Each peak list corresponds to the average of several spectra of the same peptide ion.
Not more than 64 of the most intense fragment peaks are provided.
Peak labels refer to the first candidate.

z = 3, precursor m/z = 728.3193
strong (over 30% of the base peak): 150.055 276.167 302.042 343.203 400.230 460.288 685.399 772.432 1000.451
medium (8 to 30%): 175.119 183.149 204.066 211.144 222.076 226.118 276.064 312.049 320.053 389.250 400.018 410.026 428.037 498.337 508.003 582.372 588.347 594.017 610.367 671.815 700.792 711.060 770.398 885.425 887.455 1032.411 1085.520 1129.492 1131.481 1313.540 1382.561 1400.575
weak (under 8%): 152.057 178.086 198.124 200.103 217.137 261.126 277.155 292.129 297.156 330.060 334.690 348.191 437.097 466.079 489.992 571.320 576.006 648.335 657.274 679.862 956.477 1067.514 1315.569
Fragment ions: 175.119 (y(1) +R); 276.167 (y(2) +T); 389.250 (y(3) +I); 460.288 (y(4) +A); 588.347 (y(5) +Q); 685.399 (y(6) +P); 343.203 (y(6) 2+); 772.432 (y(7) +S); 887.455 (y(8) +D); 400.230 (b(4)); 610.367 (b(6) +PL); 770.398 (b(7) +C(+57.02)); 885.425 (b(8) +D); 1000.451 (b(9) +D); 1129.492 (b(10) +E); 571.320 (y(5)-NH3); 334.690 (y(6)-NH3 2+); 956.477 (y(9)-H3PO4); 1085.520 (y(10)-H3PO4); 1315.569 (y(12)-H3PO4); 226.118 (b(3)-H2O); 1313.540 (b(12)-H3PO4); 657.274 (b(12)-H3PO4 2+); 1400.575 (b(13)-H3PO4); 700.792 (b(13)-H3PO4 2+); 582.372 (a(6)); 183.149 (PL-CO internal); 200.103 (QA internal); 211.144 (PL internal); 276.064 (C(+57.02)D internal); 297.156 (PQA internal)
Best match: SGVRPLC(+57.02)DDES(+79.97)DSPQAITR
Confidence: firm
Mods: carbamidomethylation on C7 and phosphorylation on S11 | Calculated monoisotopic mass: 2181.9362 Da | Matched intensity: 59% | Source protein: Aerobic glycerol-3-phosphate dehydrogenase (glpD, P13035) | Protein positions: 314-332 | Protein's organism: Escherichia coli | Residues the ladder does not order: S1-R4, P5-L6

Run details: Organism of origin: Escherichia coli. Fragmentation type: HCD.